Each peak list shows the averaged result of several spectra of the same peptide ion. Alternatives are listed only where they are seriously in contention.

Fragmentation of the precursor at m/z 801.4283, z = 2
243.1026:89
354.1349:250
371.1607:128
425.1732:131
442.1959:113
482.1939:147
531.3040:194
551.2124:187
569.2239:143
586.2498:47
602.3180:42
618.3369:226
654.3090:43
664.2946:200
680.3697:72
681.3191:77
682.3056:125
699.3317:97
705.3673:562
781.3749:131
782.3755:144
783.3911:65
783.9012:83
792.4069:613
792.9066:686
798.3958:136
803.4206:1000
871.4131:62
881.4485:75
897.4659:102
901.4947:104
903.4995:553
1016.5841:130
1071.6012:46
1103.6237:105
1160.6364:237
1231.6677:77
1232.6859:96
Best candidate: QNQAGSIVVSSPSSLK, probability 99%
Monoisotopic mass: 1600.8420 Da | Share of listed intensity explained: 72% | Bond coverage: 10 of 15 | Residues whose order the peaks leave open: Q1-N2, P12-K16
Peak labels:
b2	243.1026
b3-NH3	354.1349
b3	371.1607
b4-NH3	425.1732
b4	442.1959
b5-NH3	482.1939
y5	531.3040
b6-NH3	569.2239
b6	586.2498
y6	618.3369
y14^2	680.3697
b7-H2O	681.3191
b7-NH3	682.3056
b7	699.3317
y7	705.3673
b8-NH3	781.3749
parent-H2O^2	792.4069
parent-NH3^2	792.9066
b8	798.3958
b9	897.4659
y9	903.4995
y10	1016.5841
y11	1103.6237
y12	1160.6364
y13	1231.6677
y13+i	1232.6859

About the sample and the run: Biological source: Zea mays. Fragmentation type: CID.